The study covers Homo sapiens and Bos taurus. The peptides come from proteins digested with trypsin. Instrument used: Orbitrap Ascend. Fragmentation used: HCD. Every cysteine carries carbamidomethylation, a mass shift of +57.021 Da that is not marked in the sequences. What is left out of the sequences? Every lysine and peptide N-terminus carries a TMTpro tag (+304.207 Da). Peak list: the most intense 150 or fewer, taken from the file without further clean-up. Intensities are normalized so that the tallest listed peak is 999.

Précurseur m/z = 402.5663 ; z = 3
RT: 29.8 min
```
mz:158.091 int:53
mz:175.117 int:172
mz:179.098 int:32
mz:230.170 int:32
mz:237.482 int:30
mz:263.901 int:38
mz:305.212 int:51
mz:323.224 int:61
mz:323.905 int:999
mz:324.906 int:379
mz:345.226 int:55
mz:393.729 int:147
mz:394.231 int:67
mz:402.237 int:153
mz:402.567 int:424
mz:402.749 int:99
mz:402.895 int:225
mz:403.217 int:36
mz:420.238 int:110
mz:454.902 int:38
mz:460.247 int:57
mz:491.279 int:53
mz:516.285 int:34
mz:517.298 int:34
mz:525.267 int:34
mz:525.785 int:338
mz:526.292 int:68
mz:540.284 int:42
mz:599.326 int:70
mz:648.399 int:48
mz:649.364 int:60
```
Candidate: DAVRDGLR
Confidence in the match: almost certain, 99%
Chemical formula: C44[13C]7H89N15[15N]2O16; Error: -6.5 ppm; Share of listed intensity explained: 32%; Neutral mass: 1204.677 Da
Ions assigned: y1-NH3 at 158.091, y1 at 175.117, tag ion at 305.212, y3 at 345.226, y7++ at 393.729, y7++ iso1 at 394.231, p+++ at 402.567, b1 at 420.238, y4 at 460.247, b2 at 491.279, b7++ at 516.285, y5-NH3 at 599.326